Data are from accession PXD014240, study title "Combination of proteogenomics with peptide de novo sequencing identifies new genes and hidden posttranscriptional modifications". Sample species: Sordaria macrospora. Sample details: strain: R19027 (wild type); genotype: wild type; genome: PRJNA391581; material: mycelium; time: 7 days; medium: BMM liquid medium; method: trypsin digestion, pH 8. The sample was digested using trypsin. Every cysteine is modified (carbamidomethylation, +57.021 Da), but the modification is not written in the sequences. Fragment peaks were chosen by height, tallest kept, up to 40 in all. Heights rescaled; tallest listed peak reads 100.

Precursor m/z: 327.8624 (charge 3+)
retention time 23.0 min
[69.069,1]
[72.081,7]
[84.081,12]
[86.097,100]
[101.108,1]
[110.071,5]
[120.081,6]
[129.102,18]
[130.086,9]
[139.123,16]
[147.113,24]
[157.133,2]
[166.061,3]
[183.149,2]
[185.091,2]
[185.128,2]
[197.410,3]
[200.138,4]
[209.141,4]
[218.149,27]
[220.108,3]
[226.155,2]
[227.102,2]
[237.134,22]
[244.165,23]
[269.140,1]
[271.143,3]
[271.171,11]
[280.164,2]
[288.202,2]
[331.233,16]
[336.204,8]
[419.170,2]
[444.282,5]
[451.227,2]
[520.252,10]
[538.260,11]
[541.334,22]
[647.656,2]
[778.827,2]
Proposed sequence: VHVDSLIAK
How sure: 99%
Alternative assignments: none
Precursor error: -0.1 ppm | Backbone bonds with an ion: 7 of 8 | Protein: Ketoreductase domain-containing protein (SMACR_05850, A0A8S8ZFX9) | Position in protein: 48-56 | Residues the ladder does not order: V1-H2
Matched peaks: 72.08 is immonium V | 84.08 is immonium K-NH3 | 86.10 is immonium L/I | 101.11 is immonium K | 110.07 is immonium H | 129.10 is y1-H2O | 130.09 is y1-NH3 | 147.11 is y1 | 157.13 is IA-CO internal | 185.13 is IA internal | 200.14 is y2-H2O | 209.14 is a2 | 218.15 is y2 | 237.13 is b2 | 331.23 is y3 | 336.20 is b3 | 451.23 is b4 | 520.25 is b5-H2O | 538.26 is b5